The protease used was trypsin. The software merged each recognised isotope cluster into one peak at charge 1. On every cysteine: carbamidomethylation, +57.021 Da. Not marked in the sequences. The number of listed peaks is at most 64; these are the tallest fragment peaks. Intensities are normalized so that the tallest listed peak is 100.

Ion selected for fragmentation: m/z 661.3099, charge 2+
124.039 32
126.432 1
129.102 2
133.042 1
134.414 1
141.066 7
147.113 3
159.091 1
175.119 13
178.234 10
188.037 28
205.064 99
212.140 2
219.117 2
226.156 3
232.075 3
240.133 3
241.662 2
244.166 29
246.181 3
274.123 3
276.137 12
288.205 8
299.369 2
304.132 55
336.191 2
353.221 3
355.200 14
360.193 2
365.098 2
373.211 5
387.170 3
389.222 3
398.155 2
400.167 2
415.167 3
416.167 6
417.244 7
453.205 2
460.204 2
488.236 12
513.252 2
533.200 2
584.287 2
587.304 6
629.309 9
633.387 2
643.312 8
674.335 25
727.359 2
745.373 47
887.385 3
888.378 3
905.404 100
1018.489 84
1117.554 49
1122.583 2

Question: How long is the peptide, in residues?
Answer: 12 amino acid residues.

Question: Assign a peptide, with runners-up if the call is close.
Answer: GM(ox)VLCASVDEPK
Probability: 99%
Alternative assignments: none close

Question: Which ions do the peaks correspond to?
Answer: {"y1-H2O": 129.102, "imm. C(cam)": 133.042, "b2-CH4SO": 141.066, "y1": 147.113, "b2": 205.064, "y2-H2O": 226.156, "int CA": 232.075, "b3-CH4SO": 240.133, "y2": 244.166, "int LC": 274.123, "a3": 276.137, "b3": 304.132, "b4-CH4SO": 353.221, "y3-H2O": 355.200, "int M(ox)VL": 360.193, "y3": 373.211, "y8++": 453.205, "y4": 488.236, "b5-CH4SO": 513.252, "b6-CH4SO": 584.287, "y5": 587.304, "precursor-CH4SO++": 629.309, "y6": 674.335, "y7-H2O": 727.359, "y7": 745.373, "y8-H2O": 887.385, "y8-NH3": 888.378, "y8": 905.404, "y9": 1018.489, "y10": 1117.554}

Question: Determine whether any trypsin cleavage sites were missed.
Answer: Zero.

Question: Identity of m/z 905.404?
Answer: The ion y8 gives the peak at m/z 905.404; it corresponds to the last 8 residues (CASVDEPK), charge 1+.